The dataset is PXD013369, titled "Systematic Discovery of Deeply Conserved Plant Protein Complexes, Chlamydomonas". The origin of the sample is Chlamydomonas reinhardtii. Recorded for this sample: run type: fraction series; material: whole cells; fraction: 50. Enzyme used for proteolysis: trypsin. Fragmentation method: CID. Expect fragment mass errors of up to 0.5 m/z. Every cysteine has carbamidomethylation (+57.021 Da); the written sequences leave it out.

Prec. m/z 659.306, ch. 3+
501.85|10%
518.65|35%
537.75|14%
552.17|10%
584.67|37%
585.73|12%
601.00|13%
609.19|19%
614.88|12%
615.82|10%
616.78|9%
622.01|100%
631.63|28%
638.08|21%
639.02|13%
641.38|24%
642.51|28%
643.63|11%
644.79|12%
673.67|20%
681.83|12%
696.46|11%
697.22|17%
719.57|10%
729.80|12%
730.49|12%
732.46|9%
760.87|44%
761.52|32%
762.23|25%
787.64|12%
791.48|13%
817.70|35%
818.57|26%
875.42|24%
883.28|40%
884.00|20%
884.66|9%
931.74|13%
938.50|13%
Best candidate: INDRYEFYDELDLDR (very strong, 99%)
Mods: none; Formula: C87H126N22O31; Calculated mass: 1974.8959 Da; Cleavages seen: 8 of 14; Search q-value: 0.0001; Species: Chlamydomonas reinhardtii; Observed mass: 1974.896 Da; Residues whose order the peaks leave open: N2-D3, R4-E6, Y8-D9, L13-R15
Peaks accounted for:
y4 518.65
b9^2 609.19
y14^3 622.01
y5 631.63
b10^2 673.67
b12^2 787.64
b6 791.48
y12^2 817.70
b7 938.50